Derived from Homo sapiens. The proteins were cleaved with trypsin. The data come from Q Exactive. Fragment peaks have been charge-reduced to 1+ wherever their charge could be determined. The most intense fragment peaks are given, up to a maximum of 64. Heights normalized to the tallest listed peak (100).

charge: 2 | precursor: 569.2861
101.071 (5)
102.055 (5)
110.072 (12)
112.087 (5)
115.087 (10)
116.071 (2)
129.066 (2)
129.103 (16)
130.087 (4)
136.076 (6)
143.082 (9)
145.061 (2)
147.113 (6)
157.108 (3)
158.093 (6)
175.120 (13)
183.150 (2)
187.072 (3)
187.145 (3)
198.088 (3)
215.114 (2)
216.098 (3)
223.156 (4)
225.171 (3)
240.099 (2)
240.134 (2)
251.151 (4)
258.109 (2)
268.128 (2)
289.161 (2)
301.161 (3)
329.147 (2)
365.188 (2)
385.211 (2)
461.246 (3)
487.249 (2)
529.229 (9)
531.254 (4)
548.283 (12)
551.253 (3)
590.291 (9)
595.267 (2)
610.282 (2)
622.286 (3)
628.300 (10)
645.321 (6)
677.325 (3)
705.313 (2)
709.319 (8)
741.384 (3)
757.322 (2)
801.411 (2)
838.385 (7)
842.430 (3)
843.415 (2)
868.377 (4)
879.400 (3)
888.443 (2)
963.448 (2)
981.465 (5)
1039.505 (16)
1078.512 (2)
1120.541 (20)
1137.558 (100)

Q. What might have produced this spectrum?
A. RIYDETQGR
Chance of being right: 99%
Close rivals: -

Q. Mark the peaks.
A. immonium Q (101.07), immonium E (102.06), immonium R-NH3 (112.09), immonium Y (136.08), y1-H2O (157.11), y1-NH3 (158.09), y1 (175.12), y2-NH3 (215.11), y4 (461.25), b4-NH3 (531.25), b4 (548.28), y5 (590.29), b5 (677.33), y6 (705.31), y7 (868.38), b8 (963.45), y8 (981.47), precursor (1137.56)

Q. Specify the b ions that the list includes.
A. b4, b5 and b8.